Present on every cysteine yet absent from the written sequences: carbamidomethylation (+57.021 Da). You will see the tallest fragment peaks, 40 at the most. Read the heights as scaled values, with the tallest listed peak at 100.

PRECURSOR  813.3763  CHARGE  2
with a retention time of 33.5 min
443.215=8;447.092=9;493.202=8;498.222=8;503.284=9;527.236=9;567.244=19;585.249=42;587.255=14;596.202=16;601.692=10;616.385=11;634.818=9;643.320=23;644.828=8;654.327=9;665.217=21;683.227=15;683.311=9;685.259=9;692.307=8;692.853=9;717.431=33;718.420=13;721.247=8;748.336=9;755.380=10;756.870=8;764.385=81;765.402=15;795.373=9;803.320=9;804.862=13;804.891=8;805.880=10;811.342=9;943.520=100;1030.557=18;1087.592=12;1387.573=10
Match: LES[+79.9663]EGSPETLTNLR
Confidence: 0.99
Modifications: phosphorylation on S3
Theoretical neutral mass: 1624.7345 Da
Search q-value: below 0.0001
From protein: Very-long-chain (3R)-3-hydroxyacyl-CoA dehydratase 3 (HACD3, Q9P035)
Location: 133-146
Protein's organism: Homo sapiens
Precursor neutral mass: 1624.738 Da
Fragment assignments: 943.52 is y8; 764.39 is p-H3PO4++; 585.25 is b6-H3PO4; 717.43 is y6; 643.32 is y12-H3PO4++; 665.22 is b6-H2O; 1030.56 is y9; 596.20 is b5; 683.23 is b6; 804.86 is p-NH3++; 1087.59 is y10; 616.39 is y5; 683.31 is y12-H2O++; 503.28 is y4; 811.34 is b8-H3PO4; 692.31 is y12++; 498.22 is b5-H3PO4

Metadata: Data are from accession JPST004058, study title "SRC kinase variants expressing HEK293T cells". The sample analysed here came from Homo sapiens. Digestion: trypsin.